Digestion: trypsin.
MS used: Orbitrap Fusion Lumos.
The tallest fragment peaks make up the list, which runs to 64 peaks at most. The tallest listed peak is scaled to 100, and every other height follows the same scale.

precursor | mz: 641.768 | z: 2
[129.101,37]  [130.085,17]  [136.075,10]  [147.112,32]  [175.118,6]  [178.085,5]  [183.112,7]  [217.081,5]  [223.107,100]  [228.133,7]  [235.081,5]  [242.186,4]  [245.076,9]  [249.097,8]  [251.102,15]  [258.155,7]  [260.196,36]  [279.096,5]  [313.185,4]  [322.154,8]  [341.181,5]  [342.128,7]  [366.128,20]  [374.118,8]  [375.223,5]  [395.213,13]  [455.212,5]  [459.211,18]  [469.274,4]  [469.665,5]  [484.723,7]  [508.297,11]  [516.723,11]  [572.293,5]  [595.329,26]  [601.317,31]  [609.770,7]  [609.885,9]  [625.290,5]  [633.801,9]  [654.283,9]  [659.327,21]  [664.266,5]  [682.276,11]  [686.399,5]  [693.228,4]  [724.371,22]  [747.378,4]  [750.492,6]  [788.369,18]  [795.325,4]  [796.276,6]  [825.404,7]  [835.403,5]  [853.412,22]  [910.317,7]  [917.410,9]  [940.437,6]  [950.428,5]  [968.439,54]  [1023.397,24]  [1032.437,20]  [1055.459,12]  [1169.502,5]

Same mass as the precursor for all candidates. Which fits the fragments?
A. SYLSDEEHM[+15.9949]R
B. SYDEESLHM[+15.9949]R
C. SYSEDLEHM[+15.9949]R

B
b and y ions with a match: 6 for A, 11 for B and 6 for C.

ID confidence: 0.98
Peaks accounted for: 136.08 = immonium Y | 175.12 = y1+ | 223.11 = a2+ | 251.10 = b2+ | 258.16 = y2-CH4SO+ | 322.15 = y2+ | 366.13 = b3+ | 374.12 = DEE internal | 395.21 = y3-CH4SO+ | 459.21 = y3+ | 484.72 = y8-CH4SO++ | 508.30 = y4-CH4SO+ | 516.72 = y8++ | 572.29 = y4+ | 595.33 = y5-CH4SO+ | 609.77 = parent-CH4SO++ | 659.33 = y5+ | 693.23 = b6-H2O+ | 724.37 = y6-CH4SO+ | 788.37 = y6+ | 853.41 = y7-CH4SO+ | 917.41 = y7+ | 968.44 = y8-CH4SO+ | 1032.44 = y8+